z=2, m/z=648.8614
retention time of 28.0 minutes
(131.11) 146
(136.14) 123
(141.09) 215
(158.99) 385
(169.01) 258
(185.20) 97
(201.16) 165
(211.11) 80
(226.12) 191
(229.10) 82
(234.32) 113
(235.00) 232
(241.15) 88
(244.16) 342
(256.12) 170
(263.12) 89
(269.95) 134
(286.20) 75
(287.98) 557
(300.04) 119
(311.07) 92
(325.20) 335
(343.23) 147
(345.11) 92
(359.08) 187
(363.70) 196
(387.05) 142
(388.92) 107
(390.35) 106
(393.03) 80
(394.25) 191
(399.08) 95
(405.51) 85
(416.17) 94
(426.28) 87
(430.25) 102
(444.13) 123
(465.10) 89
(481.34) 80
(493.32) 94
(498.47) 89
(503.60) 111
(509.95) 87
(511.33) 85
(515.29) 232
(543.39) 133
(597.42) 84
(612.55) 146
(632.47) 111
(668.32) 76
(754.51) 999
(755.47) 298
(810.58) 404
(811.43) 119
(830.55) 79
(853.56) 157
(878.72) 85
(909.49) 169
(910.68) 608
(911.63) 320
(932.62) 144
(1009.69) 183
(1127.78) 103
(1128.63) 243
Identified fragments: y2 = 244.16, y3 = 343.23, y4 = 430.25, y7 = 754.51, y8 = 853.56, y9 = 910.68, y10 = 1009.69, b2 = 158.99, b3 = 287.98, b4 = 387.05, b5 = 444.13, b6 = 543.39, y2-H2O = 226.12, y3-H2O = 325.20, y5-H2O = 511.33, b2-H2O = 141.09, b5-H2O = 426.28, a2 = 131.11, a4 = 359.08, a5 = 416.17, y7+i = 755.47, y9+i = 911.63
Peptide call: SAEVGVPQVSVPK
Probability correct: 99%
Runners-up: -
Cleavages seen: 8 of 12
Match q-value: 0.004
Protein: Periaxin (Prx, O55103)
Location: 243-255
Taxon: Mus musculus
Neutral mass: 1295.708 Da
Order not fixed by the main ion series: S1-A2, P7-V9, P12-K13

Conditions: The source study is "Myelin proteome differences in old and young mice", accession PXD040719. The sample derives from Mus musculus. Experimental condition: strain: C57BL/6J; material: sciatic nerve myelin fraction (pooled nerves); extract: myelin isolated by sucrose gradient ultracentrifugation. Enzymatic digestion was performed using trypsin. Instrument and fragmentation method: Orbitrap Fusion Lumos, HCD. The fragment scans are low resolution (about ±0.5 m/z).